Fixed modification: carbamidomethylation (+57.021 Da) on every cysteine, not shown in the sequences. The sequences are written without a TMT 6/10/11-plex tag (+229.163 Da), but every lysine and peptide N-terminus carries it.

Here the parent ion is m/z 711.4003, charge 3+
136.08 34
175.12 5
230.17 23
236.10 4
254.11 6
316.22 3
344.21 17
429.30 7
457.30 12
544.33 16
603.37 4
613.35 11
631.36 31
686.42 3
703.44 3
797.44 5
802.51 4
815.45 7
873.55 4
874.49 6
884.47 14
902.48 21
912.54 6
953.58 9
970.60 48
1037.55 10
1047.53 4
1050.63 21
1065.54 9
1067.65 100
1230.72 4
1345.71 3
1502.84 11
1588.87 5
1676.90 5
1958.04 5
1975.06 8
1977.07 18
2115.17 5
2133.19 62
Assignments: {"175.12": "y1", "703.44": "y4", "802.51": "y5", "873.55": "y6", "970.60": "y7", "1067.65": "y8", "1230.72": "y9", "1588.87": "y13", "344.21": "b1", "457.30": "b2", "544.33": "b3", "631.36": "b4", "815.45": "b6", "902.48": "b7", "1065.54": "b8", "686.42": "y4-NH3", "953.58": "y7-NH3", "1050.63": "y8-NH3", "613.35": "b4-H2O", "797.44": "b6-H2O", "884.47": "b7-H2O", "1047.53": "b8-H2O", "316.22": "a1", "429.30": "a2", "603.37": "a4", "874.49": "a7", "1037.55": "a8", "136.08": "imm(Y)", "230.17": "tag ion"}
Peptide: NLSSPSSYPPAVNKGR, secure, 99%
Modifications: only the fixed ones
Formula: C88[13C]8H156N24[15N]2O28
Precursor error: -0.0 ppm
Share of listed intensity explained: 77%
Cleavages seen: 12 of 15
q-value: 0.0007
Taxon: Homo sapiens

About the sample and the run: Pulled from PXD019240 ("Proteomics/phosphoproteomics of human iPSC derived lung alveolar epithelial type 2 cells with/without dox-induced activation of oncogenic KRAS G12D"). In terms of species, the sample is from Homo sapiens. Recorded for this sample: strain: iPSC line with NKX2-1 GFP and SFTPC tdTomato reporters; material: iPSC-derived alveolar epithelial type 2 cells; genotype: doxycycline-inducible KRAS G12D in AAVS1; extract: whole proteome; tmt mix: doxycycline vs vehicle. Peptides were generated by digestion with trypsin. Instrument: Q Exactive HF-X. Charge deconvolution was applied to those fragments whose charge was readable.